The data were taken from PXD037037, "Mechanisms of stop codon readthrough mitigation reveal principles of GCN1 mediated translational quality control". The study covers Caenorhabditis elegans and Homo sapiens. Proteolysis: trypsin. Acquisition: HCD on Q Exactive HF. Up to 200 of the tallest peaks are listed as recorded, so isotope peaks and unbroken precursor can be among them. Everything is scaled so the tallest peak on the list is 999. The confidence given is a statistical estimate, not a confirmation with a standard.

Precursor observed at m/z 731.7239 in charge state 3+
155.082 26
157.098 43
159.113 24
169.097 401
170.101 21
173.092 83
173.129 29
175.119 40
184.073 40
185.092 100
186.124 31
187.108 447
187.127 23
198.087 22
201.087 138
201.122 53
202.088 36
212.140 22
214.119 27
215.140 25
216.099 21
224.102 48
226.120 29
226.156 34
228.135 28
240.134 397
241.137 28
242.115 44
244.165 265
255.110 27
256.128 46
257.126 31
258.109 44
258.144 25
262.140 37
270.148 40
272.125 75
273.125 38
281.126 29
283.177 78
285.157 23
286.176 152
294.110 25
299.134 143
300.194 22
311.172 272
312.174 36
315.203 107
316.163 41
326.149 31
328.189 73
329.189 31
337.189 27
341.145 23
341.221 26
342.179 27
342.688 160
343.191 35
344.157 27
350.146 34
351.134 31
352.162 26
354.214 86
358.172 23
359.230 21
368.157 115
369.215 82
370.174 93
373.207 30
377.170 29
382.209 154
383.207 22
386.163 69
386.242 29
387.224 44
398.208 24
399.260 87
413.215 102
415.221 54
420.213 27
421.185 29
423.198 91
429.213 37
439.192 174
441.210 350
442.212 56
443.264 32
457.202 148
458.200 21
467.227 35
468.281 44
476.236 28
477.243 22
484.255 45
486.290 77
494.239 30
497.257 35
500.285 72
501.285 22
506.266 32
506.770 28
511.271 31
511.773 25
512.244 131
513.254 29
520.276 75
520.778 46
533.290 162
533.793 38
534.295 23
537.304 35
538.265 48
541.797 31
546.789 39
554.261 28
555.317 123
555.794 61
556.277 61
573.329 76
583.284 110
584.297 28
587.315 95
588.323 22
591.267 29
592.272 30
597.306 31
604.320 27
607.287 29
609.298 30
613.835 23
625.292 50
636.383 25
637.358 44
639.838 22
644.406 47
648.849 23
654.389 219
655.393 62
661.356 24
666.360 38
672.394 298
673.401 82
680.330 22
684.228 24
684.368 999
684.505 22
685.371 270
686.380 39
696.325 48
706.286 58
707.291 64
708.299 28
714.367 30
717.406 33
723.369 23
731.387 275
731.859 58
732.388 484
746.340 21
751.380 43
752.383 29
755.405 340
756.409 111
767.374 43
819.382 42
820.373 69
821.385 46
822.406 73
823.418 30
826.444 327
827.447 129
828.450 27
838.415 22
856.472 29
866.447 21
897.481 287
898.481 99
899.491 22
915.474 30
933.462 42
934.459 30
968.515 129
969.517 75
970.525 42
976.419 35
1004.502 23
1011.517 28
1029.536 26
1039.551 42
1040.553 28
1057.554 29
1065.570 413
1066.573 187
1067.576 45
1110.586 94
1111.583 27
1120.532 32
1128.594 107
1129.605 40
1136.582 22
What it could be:
1. VK(+58.01)LSSVPSGGSAPAAAAPSGGAAPK, probability 75%
Neutral mass: 2192.150 Da
Annotated peaks:
  684.37 y8
  187.11 internal SV
  1065.57 y13
  169.10 internal AP
  240.13 internal APA
  441.21 internal PSGGAA
  755.41 y9
  826.44 y10
  672.39 b6
  897.48 y11
  311.17 internal APAA
  685.37 y8 isotope
  244.17 y2
  654.39 b6-H2O
  1066.57 y13 isotope
  533.29 y13^2
  342.69 y8^2
  382.21 internal PAAAA
  286.18 b2
  457.20 internal PSGGSA
  299.13 internal PSGG
  827.45 y10 isotope
  968.52 y12
  555.32 b5-H2O
  756.41 y9 isotope
  1128.59 b12
  315.20 y3
  185.09 internal PS
  898.48 y11 isotope
  587.32 y7
  1110.59 b12-H2O
  370.17 internal PSGGA
  399.26 b3
  673.40 b6 isotope
  369.22 y4-NH3
  486.29 b4
  573.33 b5
  969.52 y12 isotope
  520.28 b11-H2O^2
  328.19 b6-NH3^2
  500.29 y6
  655.39 b6-H2O isotope
  555.79 b12-H2O^2
  442.21 internal PSGGAA isotope
  201.12 internal LS
  224.10 internal PSG-H2O
  256.13 internal SAP
  520.78 b11-H2O^2 isotope
  1067.58 y13 2nd isotope
  242.12 internal PSG
  387.22 internal K(+58.01)LS
  468.28 b4-H2O
  157.10 internal PS-CO
  1039.55 b11-H2O
  970.53 y12 2nd isotope
  1129.61 b12 isotope
  686.38 y8 2nd isotope
  666.36 y8-H2O
  533.79 y13^2 isotope
  312.17 internal APAA isotope
  343.19 y8^2 isotope
  226.16 y2-H2O
  443.26 y5
  257.13 internal GGAA
  386.24 y4
  1057.55 b11
  856.47 b8
  173.13 internal LS-CO
  241.14 internal APA isotope
  1040.55 b11-H2O isotope
  1111.58 b12-H2O isotope
  214.12 internal AAA
  828.45 y10 2nd isotope
  604.32 b13-H2O^2
  159.11 internal SV-CO
  534.30 y13^2 2nd isotope
  285.16 y7-H2O^2
  648.85 b14^2
  588.32 y7 isotope
  300.19 internal K(+58.01)L
  639.84 b14-H2O^2
  198.09 internal GSA-H2O
  501.29 y6 isotope
  899.49 y11 2nd isotope
  170.10 internal AP isotope
  216.10 internal GSA